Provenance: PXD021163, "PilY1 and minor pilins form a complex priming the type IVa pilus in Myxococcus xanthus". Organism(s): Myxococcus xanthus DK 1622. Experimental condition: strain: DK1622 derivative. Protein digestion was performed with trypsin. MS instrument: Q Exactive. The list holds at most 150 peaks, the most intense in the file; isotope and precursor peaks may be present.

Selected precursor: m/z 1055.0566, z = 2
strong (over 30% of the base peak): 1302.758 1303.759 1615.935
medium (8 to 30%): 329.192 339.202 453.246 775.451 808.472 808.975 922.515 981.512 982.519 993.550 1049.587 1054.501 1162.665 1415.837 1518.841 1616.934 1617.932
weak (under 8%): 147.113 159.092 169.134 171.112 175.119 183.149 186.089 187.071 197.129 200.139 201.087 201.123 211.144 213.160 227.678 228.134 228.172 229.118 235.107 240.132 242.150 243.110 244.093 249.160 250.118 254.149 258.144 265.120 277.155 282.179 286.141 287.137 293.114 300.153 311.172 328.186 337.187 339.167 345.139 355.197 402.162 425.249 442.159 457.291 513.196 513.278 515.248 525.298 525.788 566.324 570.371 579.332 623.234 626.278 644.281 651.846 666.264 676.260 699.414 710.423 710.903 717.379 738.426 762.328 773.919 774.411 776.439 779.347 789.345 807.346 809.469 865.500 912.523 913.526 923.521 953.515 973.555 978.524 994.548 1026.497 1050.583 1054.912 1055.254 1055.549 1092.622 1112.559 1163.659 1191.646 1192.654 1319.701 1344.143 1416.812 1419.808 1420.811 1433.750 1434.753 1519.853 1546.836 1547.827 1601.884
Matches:
- YEGGTDALPLVAFPVGALYR (confidence 99%)
Elemental formula: C99H149N23O28; Calculated monoisotopic mass: 2108.0942 Da; Precursor error: +2.1 ppm; Bonds covered: 11 of 19; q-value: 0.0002; Protein match: Transcriptional regulator, LysR family (MXAN_1726, Q1DBJ6)
Fragment matches:
175.12: y1
579.33: y5
775.45: y7
922.52: y8
993.55: y9
1092.62: y10
1302.76: y12
1415.84: y13
1601.88: y15
293.11: b2
623.23: b6
807.35: b8
676.26: b7-H2O
789.35: b8-H2O
265.12: a2
228.13: int. VGA
242.15: int. GAL
244.09: int. EGG
254.15: int. PVG
282.18: int. ALP
300.15: int. DAL
345.14: int. EGGT
923.52: y8 13C
994.55: y9 13C
1303.76: y12 13C